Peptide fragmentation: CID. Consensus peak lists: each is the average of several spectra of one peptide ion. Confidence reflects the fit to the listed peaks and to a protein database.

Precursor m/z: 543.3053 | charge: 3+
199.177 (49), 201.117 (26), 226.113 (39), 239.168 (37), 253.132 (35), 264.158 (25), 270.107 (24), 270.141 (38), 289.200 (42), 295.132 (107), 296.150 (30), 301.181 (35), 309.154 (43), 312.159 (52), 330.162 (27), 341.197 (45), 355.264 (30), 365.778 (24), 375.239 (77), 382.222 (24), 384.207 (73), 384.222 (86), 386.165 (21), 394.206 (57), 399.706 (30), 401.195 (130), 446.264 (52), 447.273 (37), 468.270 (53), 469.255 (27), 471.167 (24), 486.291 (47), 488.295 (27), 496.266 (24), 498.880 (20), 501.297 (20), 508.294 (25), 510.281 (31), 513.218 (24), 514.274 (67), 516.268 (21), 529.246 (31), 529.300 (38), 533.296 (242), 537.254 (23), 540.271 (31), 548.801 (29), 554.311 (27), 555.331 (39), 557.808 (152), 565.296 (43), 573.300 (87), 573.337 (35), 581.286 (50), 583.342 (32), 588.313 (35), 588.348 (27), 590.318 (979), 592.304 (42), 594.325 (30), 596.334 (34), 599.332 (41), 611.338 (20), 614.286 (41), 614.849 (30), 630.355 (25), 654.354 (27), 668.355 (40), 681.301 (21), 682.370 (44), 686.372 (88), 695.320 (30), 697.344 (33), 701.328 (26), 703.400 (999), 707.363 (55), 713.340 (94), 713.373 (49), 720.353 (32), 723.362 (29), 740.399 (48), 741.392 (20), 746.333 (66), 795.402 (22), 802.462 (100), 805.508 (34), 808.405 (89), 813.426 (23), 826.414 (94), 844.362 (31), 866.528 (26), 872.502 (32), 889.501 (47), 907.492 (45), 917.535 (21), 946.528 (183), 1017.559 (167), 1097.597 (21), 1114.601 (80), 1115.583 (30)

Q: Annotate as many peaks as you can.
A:
- y7, 703.40
- y6, 590.32
- y5, 533.30
- y10, 946.53
- y11, 1017.56
- y12++, 557.81
- b4, 401.20
- y8, 802.46
- b9, 826.41
- b9-H2O, 808.41
- y7-NH3, 686.37
- y6-NH3, 573.30
- y12, 1114.60
- y3, 375.24
- b5, 514.27
- y4, 446.26
- y9, 889.50
- a5, 486.29
- b10-H2O, 907.49
- b7, 682.37
- int(PAG), 226.11
- a6, 583.34
- y12-H2O++, 548.80
- b2, 201.12
- b5-H2O, 496.27
- y5-NH3, 516.27
- y12-NH3, 1097.60
- b6, 611.34

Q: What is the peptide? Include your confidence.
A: SLAELPAGSVIGSASLR
Probability: 0.99
Next best: nothing close

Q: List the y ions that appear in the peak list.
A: y3, y4, y5, y6, y7, y8, y9, y10, y11 and y12.

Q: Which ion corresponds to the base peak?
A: That's y7 at m/z 703.400, in other words the last 7 residues (IGSASLR), charge 1+.

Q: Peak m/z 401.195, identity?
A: Peak m/z 401.195 -> b4: the first 4 residues (SLAE), charge 1+.

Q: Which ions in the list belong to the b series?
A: b2, b4, b5, b6, b7 and b9.